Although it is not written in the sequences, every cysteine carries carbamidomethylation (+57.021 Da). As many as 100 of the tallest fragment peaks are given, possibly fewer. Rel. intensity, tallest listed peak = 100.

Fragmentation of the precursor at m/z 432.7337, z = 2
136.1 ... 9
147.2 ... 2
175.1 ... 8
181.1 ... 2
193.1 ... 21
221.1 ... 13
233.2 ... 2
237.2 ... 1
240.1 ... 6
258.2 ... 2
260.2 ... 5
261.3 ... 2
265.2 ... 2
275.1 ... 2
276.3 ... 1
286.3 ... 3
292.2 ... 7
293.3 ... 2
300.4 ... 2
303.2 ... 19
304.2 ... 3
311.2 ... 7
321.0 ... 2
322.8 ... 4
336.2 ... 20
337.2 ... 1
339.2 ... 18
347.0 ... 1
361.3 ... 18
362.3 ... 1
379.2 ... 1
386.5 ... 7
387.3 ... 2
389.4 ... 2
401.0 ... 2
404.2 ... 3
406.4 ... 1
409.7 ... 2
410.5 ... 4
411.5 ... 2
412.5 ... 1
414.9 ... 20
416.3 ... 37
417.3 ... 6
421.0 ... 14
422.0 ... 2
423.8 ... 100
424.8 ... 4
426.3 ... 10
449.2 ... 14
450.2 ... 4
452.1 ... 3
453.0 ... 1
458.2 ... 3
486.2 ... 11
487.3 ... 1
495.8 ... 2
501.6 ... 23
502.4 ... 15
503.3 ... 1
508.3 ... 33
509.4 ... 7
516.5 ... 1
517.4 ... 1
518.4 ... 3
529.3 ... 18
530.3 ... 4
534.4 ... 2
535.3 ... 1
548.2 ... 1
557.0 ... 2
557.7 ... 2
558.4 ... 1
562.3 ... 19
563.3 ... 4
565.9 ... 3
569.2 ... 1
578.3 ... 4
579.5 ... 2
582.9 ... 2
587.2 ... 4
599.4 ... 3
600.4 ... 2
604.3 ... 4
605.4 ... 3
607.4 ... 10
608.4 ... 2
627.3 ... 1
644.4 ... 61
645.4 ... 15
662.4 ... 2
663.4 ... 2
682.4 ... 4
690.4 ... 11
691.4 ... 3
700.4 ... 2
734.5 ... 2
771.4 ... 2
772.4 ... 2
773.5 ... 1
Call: GYDLIQR
Probability correct: 99%
Mods: none
Error: +3.2 ppm
Explained intensity: 52%
Bond coverage: 5 of 6
Observed mass: 863.453 Da
Residues whose order the peaks leave open: G1-Y2
Marked peaks: immonium Y = 136.1 | y1 = 175.1 | a2 = 193.1 | b2 = 221.1 | y2 = 303.2 | b3 = 336.2 | y3 = 416.3 | y3 13C = 417.3 | p-H2O++ = 423.8 | b4 = 449.2 | b4 13C = 450.2 | y4 = 529.3 | y4 13C = 530.3 | b5 = 562.3 | b5 13C = 563.3 | y5 = 644.4 | y5 13C = 645.4 | b6 = 690.4 | b6 13C = 691.4

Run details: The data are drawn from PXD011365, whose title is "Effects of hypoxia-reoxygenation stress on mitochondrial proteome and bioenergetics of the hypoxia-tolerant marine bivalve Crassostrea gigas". Derived from Magallana gigas. The sample: material: gill mitochondria; extract: phosphoprotein-enriched mitochondrial proteins. The digesting enzyme was trypsin. Fragment m/z values are accurate only to about 0.5.